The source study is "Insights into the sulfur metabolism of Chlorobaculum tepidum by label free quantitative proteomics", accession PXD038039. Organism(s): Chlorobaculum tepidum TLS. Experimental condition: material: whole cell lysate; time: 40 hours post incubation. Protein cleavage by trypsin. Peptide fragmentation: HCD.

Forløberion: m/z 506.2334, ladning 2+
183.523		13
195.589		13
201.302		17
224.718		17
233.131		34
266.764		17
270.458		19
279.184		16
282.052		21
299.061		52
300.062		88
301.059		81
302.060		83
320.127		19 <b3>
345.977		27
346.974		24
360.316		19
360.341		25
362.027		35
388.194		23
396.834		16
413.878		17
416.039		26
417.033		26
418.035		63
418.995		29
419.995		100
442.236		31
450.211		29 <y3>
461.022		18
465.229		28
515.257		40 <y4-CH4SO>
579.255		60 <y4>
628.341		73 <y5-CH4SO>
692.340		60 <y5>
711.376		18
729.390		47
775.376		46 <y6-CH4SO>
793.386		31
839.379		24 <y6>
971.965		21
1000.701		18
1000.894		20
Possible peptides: {"ATM(ox)IEQM(ox)R": 0.90}
Mods: oxidation on M3 and oxidation on M7
Elemental formula: C39H70N12O15S2
Protein's organism: Chlorobaculum tepidum
Residues the ladder does not order: A1-T2, Q6-R8